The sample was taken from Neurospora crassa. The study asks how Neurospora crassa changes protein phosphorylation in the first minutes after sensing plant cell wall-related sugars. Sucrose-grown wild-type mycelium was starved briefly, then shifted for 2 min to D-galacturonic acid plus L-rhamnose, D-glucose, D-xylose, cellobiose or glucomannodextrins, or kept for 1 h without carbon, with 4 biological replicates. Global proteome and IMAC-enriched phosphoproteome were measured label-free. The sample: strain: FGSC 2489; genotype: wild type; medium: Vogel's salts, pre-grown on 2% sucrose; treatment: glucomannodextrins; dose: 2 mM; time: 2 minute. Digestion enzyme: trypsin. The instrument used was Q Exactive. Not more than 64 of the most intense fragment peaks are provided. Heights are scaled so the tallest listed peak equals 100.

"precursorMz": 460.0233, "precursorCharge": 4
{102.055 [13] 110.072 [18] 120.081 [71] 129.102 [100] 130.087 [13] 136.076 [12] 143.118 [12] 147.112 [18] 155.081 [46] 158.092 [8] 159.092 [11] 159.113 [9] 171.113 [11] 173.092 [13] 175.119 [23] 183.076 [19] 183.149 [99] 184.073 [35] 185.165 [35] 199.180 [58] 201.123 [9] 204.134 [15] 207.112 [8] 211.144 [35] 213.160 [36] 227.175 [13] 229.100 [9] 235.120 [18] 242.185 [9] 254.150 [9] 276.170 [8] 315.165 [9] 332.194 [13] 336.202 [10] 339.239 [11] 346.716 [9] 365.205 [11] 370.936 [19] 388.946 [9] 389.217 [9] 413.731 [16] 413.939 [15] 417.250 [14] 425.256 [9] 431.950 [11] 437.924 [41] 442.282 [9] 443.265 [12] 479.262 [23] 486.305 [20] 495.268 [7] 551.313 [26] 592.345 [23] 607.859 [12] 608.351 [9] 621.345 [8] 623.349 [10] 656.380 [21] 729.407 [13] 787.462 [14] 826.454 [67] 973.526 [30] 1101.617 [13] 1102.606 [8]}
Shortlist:
#1 EAVLLPIKFPHLFQGK (99%)
Elemental formula: C90H141N21O20; Theoretical neutral mass: 1836.0662 Da; Precursor mass error: -1.1 ppm; Bond coverage: 11 of 15; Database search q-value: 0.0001; Species: Neurospora crassa; Observed mass: 1836.064 Da
Ion assignments:
- 147.11: y1
- 204.13: y2
- 332.19: y3
- 479.26: y4
- 592.35: y5
- 729.41: y6
- 365.21: y6^2
- 826.45: y7
- 413.73: y7^2
- 973.53: y8
- 1101.62: y9
- 551.31: y9^2
- 607.86: y10^2
- 656.38: y11^2
- 437.92: y11^3
- 129.10: y1-H2O
- 130.09: y1-NH3
- 315.17: y3-NH3
- 183.08: b2-H2O
- 102.06: a1
- 173.09: a2
- 339.24: internal PIK
- 389.22: internal LFQ
- 486.31: internal PIKF
- 495.27: internal FPHL
- 110.07: immonium H
- 120.08: immonium F